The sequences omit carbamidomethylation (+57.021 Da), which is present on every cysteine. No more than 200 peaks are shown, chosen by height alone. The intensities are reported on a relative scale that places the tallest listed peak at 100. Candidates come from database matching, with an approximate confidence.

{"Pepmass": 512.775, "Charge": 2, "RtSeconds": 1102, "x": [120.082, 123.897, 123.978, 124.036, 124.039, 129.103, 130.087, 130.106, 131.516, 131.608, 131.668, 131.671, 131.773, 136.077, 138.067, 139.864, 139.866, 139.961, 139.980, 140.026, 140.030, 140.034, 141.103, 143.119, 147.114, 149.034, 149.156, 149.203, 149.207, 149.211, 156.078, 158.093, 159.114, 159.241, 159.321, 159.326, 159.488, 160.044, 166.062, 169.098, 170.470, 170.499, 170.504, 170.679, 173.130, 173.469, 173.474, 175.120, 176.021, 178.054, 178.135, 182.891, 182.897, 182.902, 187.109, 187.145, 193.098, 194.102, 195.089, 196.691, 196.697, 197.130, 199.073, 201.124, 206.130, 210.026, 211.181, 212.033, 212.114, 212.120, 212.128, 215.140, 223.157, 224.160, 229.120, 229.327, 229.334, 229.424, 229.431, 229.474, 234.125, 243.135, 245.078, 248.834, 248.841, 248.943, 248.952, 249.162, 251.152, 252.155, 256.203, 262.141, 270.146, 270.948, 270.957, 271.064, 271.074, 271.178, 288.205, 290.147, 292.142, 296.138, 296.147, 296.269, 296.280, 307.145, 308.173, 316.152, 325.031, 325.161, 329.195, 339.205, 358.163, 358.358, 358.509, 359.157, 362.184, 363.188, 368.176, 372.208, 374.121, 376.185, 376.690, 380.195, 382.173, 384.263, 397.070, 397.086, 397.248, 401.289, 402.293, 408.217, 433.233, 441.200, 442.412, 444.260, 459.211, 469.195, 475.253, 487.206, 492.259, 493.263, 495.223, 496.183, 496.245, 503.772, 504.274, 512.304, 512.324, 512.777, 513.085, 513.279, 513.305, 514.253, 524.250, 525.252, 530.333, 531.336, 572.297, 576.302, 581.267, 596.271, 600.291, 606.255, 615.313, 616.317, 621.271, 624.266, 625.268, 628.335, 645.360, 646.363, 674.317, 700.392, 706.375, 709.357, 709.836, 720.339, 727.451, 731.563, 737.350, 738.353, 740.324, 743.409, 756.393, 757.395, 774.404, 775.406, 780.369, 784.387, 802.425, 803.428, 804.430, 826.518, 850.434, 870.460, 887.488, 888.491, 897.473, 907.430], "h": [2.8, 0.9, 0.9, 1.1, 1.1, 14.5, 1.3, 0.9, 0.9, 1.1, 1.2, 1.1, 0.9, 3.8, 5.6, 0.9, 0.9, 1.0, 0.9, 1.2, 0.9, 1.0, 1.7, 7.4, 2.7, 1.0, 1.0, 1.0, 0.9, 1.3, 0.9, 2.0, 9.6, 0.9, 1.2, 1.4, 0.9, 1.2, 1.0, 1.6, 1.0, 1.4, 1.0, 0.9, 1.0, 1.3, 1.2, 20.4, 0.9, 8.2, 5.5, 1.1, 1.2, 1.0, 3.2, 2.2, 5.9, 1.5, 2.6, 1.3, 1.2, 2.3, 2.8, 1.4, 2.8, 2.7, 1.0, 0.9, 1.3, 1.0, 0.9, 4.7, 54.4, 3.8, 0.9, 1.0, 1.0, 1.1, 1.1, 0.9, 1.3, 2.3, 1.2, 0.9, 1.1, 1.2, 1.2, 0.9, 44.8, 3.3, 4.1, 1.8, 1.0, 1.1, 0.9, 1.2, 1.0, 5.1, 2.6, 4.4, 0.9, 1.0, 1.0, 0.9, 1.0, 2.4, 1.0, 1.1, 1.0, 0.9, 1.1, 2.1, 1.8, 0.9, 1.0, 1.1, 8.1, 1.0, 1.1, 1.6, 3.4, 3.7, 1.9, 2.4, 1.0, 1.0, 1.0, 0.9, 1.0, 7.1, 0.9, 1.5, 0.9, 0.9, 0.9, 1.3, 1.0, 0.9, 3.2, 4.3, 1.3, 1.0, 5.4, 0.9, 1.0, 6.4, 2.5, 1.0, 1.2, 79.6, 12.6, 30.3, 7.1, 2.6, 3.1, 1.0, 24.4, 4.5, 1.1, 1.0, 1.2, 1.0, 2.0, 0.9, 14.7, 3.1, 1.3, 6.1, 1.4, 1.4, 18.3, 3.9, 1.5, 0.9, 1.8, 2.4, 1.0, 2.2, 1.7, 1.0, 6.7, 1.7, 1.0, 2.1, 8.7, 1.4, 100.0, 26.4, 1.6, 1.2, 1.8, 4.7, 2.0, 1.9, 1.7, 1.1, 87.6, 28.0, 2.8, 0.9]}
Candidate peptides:
1. HLEDEIIR - high, 99%
Modifications: none; Chemical formula: C44H73N13O15; Theoretical neutral mass: 1023.5349 Da; Cleavages seen: 7 of 7; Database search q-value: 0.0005; Protein match: Chaperone protein ClpB (clpC, Q1Q1E8); Location: 420-427; Protein's organism: Kuenenia stuttgartiensis; Precursor neutral mass: 1023.535 Da; Residues whose order the peaks leave open: none
Ions assigned: 175.120 is y1 | 288.205 is y2 | 401.289 is y3 | 530.333 is y4 | 645.360 is y5 | 774.404 is y6 | 887.488 is y7 | 251.152 is b2 | 380.195 is b3 | 495.223 is b4 | 624.266 is b5 | 737.350 is b6 | 850.434 is b7 | 158.093 is y1-17 | 271.178 is y2-17 | 384.263 is y3-17 | 512.324 is y4-18 | 628.335 is y5-17 | 756.393 is y6-18 | 870.460 is y7-17 | 362.184 is b3-18 | 606.255 is b5-18 | 223.157 is a2 | 596.271 is a5 | 709.357 is a6 | 503.772 is precursor-18^2 | 512.777 is precursor^2 | 215.140 is internal-LE-28 | 243.135 is internal-LE | 245.078 is internal-ED | 358.163 is internal-LED | 374.121 is internal-EDE | 487.206 is internal-LEDE | 224.160 is a2 13C | 252.155 is b2 13C | 363.188 is b3-18 13C | 402.293 is y3 13C | 504.274 is precursor-18^2 13C | 513.279 is precursor^2 13C | 531.336 is y4 13C | 625.268 is b5 13C | 646.363 is y5 13C | 738.353 is b6 13C | 757.395 is y6-18 13C | 775.406 is y6 13C | 888.491 is y7 13C

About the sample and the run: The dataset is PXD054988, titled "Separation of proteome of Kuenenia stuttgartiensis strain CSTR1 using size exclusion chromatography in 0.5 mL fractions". The sample was sourced from Candidatus Kuenenia stuttgartensis. Proteolysis was carried out with trypsin. Instrument: Orbitrap Fusion; fragmentation: HCD.